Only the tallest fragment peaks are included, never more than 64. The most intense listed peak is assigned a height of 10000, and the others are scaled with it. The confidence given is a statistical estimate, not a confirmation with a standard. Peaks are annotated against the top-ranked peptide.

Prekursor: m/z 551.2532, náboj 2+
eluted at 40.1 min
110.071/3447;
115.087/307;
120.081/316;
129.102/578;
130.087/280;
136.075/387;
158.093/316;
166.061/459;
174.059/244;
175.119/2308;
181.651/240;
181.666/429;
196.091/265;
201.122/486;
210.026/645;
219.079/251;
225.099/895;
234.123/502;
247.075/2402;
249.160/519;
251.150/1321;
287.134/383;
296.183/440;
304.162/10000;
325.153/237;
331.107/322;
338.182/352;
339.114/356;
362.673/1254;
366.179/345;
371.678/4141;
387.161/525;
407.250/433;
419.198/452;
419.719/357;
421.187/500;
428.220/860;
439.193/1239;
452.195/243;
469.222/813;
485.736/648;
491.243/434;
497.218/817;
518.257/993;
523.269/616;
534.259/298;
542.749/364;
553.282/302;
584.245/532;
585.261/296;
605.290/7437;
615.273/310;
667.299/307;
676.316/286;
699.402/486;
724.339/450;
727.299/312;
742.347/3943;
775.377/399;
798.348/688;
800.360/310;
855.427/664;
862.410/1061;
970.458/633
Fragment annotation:
ion	m/z
imm H	110.07
y1-17	158.09
y1	175.12
a2	219.08
internal-HS	225.10
b2	247.08
internal-IH	251.15
y2-17	287.13
y2	304.16
internal-IHS	338.18
y6-18^2	362.67
internal-DIH	366.18
y6^2	371.68
y7^2	428.22
internal-HSVD	439.19
a4	469.22
y8^2	485.74
b4	497.22
y4	518.26
b5	584.25
y5	605.29
y6-18	724.34
y6	742.35
b7	798.35
y7	855.43
y8	970.46
Peptide: MDIHSVDER
Match probability: 0.99
Mods: none; Monoisotopic mass: 1100.4921 Da; Error: -0.2 ppm; Explained intensity: 75%; Bonds covered: 7 of 8; Protein: UPF0336 protein Rv0637 (Rv0637, P9WFJ9); Protein positions: 107-115

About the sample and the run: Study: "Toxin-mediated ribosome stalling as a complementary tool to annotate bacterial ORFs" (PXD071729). Organism(s): Mycobacterium tuberculosis H37Rv. The sample was digested using trypsin. Tandem mass spectra were obtained on Orbitrap Eclipse.